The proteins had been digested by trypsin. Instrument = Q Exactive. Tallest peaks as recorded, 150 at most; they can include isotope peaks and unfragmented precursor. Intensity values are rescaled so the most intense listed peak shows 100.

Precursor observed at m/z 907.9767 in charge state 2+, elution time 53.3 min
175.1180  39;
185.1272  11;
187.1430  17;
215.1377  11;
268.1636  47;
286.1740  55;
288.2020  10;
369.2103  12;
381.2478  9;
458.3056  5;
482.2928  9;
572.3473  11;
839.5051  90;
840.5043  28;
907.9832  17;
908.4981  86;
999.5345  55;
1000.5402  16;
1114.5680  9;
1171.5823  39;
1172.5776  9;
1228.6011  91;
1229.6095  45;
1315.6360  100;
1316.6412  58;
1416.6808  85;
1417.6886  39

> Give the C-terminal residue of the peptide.
Residue: arginine (R).

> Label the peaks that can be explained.
ion	m/z
y1	175.1180
y2	288.2020
y4	458.3056
y5	572.3473
y8	839.5051
y9	999.5345
y10	1114.5680
y11	1171.5823
y12	1228.6011
y13	1315.6360
y14	1416.6808
b2	185.1272
b3	286.1740
b3-18	268.1636
b4-18	381.2478
b5-18	482.2928
TL-28 internal	187.1430
TL internal	215.1377
y8 13C	840.5043
y9 13C	1000.5402
y11 13C	1172.5776
y12 13C	1229.6095
y13 13C	1316.6412
y14 13C	1417.6886

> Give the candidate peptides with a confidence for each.
1) IATLTSGGDC(cam)PGLNAVIR, firm